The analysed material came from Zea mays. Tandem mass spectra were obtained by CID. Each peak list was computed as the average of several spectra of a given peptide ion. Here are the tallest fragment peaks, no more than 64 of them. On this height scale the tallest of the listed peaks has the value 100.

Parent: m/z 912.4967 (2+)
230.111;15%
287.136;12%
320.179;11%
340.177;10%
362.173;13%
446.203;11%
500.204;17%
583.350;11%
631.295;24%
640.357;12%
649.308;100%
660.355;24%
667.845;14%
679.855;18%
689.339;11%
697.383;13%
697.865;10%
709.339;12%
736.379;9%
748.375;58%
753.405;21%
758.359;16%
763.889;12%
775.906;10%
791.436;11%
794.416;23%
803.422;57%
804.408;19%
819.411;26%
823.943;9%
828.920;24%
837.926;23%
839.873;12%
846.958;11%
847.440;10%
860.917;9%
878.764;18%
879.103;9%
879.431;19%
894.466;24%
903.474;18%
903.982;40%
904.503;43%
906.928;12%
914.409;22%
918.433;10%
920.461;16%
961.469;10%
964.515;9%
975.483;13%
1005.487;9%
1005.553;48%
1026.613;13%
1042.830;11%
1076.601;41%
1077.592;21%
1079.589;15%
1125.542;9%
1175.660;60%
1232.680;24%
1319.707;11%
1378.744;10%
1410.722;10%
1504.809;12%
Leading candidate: LVQIEHALTAVGSGQTSL
P(correct): 99%
Calculated monoisotopic mass: 1822.9789 Da | Explained intensity: 61% | Cleavages seen: 11 of 17 | Residues the ladder does not order: L1-E5, H6-A7, G14-Q15
Matched peaks:
230.111;15% [int(QT)]
287.136;12% [int(GQT)]
320.179;11% [y3]
340.177;10% [n/a]
362.173;13% [n/a]
446.203;11% [n/a]
500.204;17% [n/a]
583.350;11% [b5]
631.295;24% [y7-H2O]
640.357;12% [n/a]
649.308;100% [y7]
660.355;24% [b13^2]
667.845;14% [n/a]
679.855;18% [b14-H2O^2]
689.339;11% [n/a]
697.383;13% [n/a]
697.865;10% [n/a]
709.339;12% [n/a]
736.379;9% [n/a]
748.375;58% [y8]
753.405;21% [n/a]
758.359;16% [n/a]
763.889;12% [n/a]
775.906;10% [n/a]
791.436;11% [b7]
794.416;23% [b16-H2O^2]
803.422;57% [b16^2]
804.408;19% [n/a]
819.411;26% [y9]
823.943;9% [n/a]
828.920;24% [n/a]
837.926;23% [b17-H2O^2]
839.873;12% [n/a]
846.958;11% [b17^2]
847.440;10% [y17-NH3^2]
860.917;9% [n/a]
878.764;18% [n/a]
879.103;9% [n/a]
879.431;19% [n/a]
894.466;24% [n/a]
903.474;18% [parent-H2O^2]
903.982;40% [parent-NH3^2]
904.503;43% [b8]
906.928;12% [n/a]
914.409;22% [n/a]
918.433;10% [n/a]
920.461;16% [y10]
961.469;10% [n/a]
964.515;9% [n/a]
975.483;13% [n/a]
1005.487;9% [n/a]
1005.553;48% [b9]
1026.613;13% [n/a]
1042.830;11% [n/a]
1076.601;41% [b10]
1077.592;21% [b10 iso1]
1079.589;15% [n/a]
1125.542;9% [n/a]
1175.660;60% [b11]
1232.680;24% [b12]
1319.707;11% [b13]
1378.744;10% [n/a]
1410.722;10% [n/a]
1504.809;12% [b15]